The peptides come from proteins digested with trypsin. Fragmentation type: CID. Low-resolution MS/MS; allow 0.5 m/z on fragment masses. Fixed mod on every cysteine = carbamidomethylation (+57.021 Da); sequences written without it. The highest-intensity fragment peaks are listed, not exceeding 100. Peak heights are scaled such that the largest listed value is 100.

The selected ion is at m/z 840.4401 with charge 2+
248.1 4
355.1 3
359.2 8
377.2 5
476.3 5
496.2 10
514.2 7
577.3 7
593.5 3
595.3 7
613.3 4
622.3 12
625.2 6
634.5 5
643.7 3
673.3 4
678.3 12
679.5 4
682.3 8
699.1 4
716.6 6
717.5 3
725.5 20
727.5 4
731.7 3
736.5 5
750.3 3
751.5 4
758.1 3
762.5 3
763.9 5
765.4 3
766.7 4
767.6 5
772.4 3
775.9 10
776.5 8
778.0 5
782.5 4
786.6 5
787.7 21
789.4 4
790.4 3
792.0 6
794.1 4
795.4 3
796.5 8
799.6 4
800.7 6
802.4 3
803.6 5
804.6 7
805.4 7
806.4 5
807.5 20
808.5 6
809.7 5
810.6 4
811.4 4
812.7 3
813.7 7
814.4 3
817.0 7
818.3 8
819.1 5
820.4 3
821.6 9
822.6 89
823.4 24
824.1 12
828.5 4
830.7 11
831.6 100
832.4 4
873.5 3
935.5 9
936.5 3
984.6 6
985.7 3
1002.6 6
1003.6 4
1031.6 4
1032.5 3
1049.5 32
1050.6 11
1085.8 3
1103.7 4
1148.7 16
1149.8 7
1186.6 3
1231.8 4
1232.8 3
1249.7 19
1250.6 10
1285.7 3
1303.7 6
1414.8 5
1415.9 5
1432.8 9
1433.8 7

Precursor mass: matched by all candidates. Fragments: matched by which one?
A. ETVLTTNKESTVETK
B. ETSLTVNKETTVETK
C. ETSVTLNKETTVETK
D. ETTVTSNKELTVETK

B
The counts of b and y ions that match are 11 for A, 21 for B, 18 for C and 16 for D.

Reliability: confident
Ion assignments:
mz,ion
248.1,y2+
377.2,y3+
476.3,y4+
577.3,y5+
678.3,y6+
807.5,y7+
935.5,y8+
1049.5,y9+
1148.7,y10+
1249.7,y11+
725.5,y13++
775.9,y14++
873.5,b8+
1002.6,b9+
1103.7,b10+
1303.7,b12+
359.2,y3-H2O+
789.4,y7-H2O+
1031.6,y9-H2O+
514.2,b5-H2O+
613.3,b6-H2O+
984.6,b9-H2O+
1186.6,b11-H2O+
1285.7,b12-H2O+
1414.8,b13-H2O+
1432.8,b13+ or y13-NH3+
831.6,parent-H2O++
808.5,y7+ 13C
936.5,y8+ 13C
985.7,b9-H2O+ 13C
1003.6,b9+ 13C
1050.6,y9+ 13C
1149.8,y10+ 13C
1250.6,y11+ 13C
1415.9,b13-H2O+ 13C